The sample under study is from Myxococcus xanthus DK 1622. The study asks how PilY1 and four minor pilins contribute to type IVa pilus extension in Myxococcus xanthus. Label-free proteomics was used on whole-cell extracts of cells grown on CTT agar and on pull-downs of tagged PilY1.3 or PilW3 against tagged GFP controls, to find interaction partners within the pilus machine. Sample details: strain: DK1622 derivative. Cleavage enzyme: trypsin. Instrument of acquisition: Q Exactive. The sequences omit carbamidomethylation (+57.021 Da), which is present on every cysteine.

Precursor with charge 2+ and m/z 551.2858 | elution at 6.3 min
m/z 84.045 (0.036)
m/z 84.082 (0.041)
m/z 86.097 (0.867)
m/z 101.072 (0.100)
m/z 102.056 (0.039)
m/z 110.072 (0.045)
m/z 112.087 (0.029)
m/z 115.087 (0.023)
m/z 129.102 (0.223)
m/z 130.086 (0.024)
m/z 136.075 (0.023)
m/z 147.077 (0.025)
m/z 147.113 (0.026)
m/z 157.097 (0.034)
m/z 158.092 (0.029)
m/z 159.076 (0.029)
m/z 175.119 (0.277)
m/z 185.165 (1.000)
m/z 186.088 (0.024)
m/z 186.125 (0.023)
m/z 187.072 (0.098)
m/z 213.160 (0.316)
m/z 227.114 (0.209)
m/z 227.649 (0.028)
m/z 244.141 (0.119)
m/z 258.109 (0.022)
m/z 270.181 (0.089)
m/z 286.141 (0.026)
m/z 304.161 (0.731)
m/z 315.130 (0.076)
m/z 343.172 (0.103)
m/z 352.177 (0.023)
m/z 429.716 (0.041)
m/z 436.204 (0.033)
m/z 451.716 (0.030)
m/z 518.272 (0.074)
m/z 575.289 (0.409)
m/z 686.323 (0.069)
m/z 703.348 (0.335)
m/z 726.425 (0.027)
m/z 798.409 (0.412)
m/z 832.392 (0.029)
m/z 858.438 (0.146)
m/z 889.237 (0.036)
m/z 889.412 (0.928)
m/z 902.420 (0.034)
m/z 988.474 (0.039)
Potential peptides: {"LVGESPSAWR": "more likely than not"}
Identified fragments: a2 185.17, y8 889.41, imm(L/I) 86.10, y6 703.35, b2 213.16, y1 175.12, internal VG-CO 129.10, y6-H2O(2+) 343.17, internal GE 187.07, b3 270.18, y6-NH3 686.32, imm(E) 102.06, y9 988.47, imm(E-H2O) 84.05, internal VG 157.10, y8-H2O(2+) 436.20, y7 832.39, internal SA 159.08, y1-NH3 158.09, imm(R-NH3) 112.09, y6(2+) 352.18